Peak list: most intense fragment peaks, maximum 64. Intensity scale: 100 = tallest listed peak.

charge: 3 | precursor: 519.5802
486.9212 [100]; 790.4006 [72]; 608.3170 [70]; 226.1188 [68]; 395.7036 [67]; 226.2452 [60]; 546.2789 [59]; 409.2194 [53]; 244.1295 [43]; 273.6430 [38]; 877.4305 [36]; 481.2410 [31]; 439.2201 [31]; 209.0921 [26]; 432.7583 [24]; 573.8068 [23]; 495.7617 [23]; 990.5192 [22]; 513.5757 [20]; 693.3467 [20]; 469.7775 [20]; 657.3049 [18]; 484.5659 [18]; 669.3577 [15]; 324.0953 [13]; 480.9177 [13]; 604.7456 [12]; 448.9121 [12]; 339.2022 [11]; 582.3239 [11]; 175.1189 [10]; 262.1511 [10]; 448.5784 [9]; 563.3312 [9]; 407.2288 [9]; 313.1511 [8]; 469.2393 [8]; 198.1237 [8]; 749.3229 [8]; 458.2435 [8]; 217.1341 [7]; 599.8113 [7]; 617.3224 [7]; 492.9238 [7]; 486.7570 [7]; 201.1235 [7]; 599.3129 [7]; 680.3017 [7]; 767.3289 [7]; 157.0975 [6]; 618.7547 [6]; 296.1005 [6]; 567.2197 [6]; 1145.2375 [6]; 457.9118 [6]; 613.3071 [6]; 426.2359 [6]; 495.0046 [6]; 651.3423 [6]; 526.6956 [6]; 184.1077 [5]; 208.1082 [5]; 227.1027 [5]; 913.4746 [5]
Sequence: DKS[Phospho]GVLSPFHFSR
Confidence: 99%
Could also be: none
Precursor error: +0.2 ppm
Explained intensity: 74%
Cleavages seen: 11 of 12
Measured neutral mass: 1555.719 Da
Stretches of unproven order: G4-V5
Labelled peaks: 175.1189 is y1+, 262.1511 is y2+, 409.2194 is y3+, 546.2789 is y4+, 273.6430 is y4++, 693.3467 is y5+, 790.4006 is y6+, 395.7036 is y6++, 877.4305 is y7+, 439.2201 is y7++, 990.5192 is y8+, 495.7617 is y8++, 573.8068 is y10++, 657.3049 is y11++, 481.2410 is y12+++, 244.1295 is b2+, 567.2197 is b5+, 680.3017 is b6+, 767.3289 is b7+, 486.7570 is y8-H2O++, 608.3170 is y11-H3PO4++, 226.1188 is b2-H2O+, 227.1027 is b2-NH3+, 313.1511 is b3-H3PO4+, 469.2393 is b5-H3PO4+, 582.3239 is b6-H3PO4+, 669.3577 is b7-H3PO4+, 749.3229 is b7-H2O+, 913.4746 is b9-H3PO4+, 486.9212 is p-H3PO4+++, 513.5757 is p-H2O+++, 157.0975 is int. GV, 201.1235 is int. LS, 296.1005 is int. KS[Phospho], 324.0953 is int. S[Phospho]GV

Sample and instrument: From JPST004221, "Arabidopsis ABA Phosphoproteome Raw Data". The sample was obtained from Arabidopsis thaliana. The sample: strain: Col-0; genotype: wild type; material: shoot; treatment: abscisic acid (ABA); dose: 50 µM; time: 90 min; extract: phosphopeptide enrichment (HAMMOC). Proteins were subjected to digestion with trypsin. Acquired on Q Exactive with HCD.